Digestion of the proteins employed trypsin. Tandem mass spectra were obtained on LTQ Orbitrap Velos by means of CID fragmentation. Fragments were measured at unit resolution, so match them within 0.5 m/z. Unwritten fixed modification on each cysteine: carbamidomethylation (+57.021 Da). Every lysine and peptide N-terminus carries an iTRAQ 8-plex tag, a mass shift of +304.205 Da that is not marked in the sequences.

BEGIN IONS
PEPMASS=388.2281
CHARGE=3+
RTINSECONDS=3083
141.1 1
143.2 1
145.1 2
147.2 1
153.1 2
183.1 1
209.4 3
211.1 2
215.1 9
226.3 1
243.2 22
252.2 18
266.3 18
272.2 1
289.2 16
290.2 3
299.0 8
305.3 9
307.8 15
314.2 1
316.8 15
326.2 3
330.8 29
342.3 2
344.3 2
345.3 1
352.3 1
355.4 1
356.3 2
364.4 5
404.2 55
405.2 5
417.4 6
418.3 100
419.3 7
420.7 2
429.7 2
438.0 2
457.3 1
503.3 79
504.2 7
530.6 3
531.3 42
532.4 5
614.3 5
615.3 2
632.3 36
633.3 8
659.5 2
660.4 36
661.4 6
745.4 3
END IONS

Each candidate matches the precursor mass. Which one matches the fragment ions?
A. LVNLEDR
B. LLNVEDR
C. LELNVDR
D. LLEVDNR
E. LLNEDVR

D

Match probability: 99%
Fragment ions: 243.2 [y_4-H2O(2+)] | 252.2 [y_4(2+)] | 266.3 [b_2(2+)] | 289.2 [y_2] | 307.8 [y_5-H2O(2+)] | 316.8 [y_5(2+)] | 330.8 [b_3(2+)] | 404.2 [y_3] | 405.2 [y_3 isotope] | 418.3 [b_1] | 419.3 [b_1 isotope] | 438.0 [b_5(2+)] | 503.3 [y_4] | 504.2 [y_4 isotope] | 531.3 [b_2] | 532.4 [b_2 isotope] | 614.3 [y_5-H2O] | 632.3 [y_5] | 633.3 [y_5 isotope] | 660.4 [b_3] | 661.4 [b_3 isotope] | 745.4 [y_6]